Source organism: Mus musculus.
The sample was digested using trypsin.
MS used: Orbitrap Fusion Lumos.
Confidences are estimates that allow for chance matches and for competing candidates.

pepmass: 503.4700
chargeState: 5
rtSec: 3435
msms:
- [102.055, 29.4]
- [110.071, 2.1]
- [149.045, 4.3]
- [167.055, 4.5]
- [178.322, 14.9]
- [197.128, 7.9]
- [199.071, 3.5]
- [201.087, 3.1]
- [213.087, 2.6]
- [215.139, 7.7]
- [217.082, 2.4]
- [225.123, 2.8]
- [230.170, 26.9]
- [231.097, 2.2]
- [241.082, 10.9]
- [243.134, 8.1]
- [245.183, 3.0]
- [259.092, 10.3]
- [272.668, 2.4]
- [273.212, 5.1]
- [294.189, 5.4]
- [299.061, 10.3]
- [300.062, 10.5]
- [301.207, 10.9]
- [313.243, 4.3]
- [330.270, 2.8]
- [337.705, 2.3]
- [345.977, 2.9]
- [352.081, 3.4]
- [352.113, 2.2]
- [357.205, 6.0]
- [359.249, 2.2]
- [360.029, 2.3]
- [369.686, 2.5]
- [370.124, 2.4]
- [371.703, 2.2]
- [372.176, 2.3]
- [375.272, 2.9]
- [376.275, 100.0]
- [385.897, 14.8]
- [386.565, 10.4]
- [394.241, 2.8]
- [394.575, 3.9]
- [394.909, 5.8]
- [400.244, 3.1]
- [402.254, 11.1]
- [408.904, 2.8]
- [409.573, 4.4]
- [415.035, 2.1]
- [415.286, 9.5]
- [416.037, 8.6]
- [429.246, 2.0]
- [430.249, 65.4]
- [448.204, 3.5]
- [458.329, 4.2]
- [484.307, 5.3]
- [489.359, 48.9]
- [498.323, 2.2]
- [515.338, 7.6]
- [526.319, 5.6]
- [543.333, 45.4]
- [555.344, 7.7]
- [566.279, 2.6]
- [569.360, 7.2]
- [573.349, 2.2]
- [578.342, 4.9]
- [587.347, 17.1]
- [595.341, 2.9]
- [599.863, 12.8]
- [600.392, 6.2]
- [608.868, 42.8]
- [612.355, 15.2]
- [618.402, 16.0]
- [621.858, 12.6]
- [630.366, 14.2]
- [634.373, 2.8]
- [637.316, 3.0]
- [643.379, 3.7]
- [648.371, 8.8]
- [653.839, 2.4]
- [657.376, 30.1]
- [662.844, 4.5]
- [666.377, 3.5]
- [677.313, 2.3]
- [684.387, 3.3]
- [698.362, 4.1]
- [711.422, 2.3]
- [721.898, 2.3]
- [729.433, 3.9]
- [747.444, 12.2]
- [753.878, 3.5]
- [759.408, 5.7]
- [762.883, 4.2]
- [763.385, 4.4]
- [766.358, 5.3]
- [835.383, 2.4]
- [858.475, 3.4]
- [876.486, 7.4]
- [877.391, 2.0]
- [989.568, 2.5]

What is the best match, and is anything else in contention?
(+229.16)-AELSEGK(+229.16)C(+47.98)AELEEELK(+229.16) (very likely, 90%)

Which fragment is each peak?
376.275 is y1; 489.359 is y2; 245.183 is y2++; 618.402 is y3; 747.444 is y4; 876.486 is y5; 989.568 is y6; 301.207 is b1; 430.249 is b2; 543.333 is b3; 630.366 is b4; 759.408 is b5; 587.347 is b7++; 662.844 is b8++; 698.362 is b9++; 762.883 is b10++; 359.249 is y1-NH3; 600.392 is y3-H2O; 729.433 is y4-H2O; 858.475 is y5-H2O; 612.355 is b4-H2O; 578.342 is b7-H2O++; 653.839 is b8-H2O++; 753.878 is b10-H2O++; 273.212 is a1; 402.254 is a2; 515.338 is a3; 199.071 is int SE-H2O; 201.087 is int AE; 215.139 is int EL-CO; 217.082 is int SE; 225.123 is int EL-H2O; 231.097 is int EE-CO; 241.082 is int EE-H2O; 243.134 is int EL; 259.092 is int EE; 352.081 is int C(+47.98)AE; 372.176 is int ELE; 415.286 is int GK(+229.16); 566.279 is int GK(+229.16)C(+47.98); 637.316 is int GK(+229.16)C(+47.98)A; 102.055 is imm. E; 230.170 is whole tag; 763.385 is b10++ M+1

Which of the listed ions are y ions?
y1, y2, y3, y4, y5 and y6.

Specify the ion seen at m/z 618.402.
The m/z 618.402 peak is y3, meaning the last 3 residues (ELK), charge 1+.

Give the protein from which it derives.
Tropomyosin alpha-1 chain (Tpm1, P58771), residues 183 to 198.

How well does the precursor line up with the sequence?
m/z (calc) = 503.4710; error = -2.0 ppm.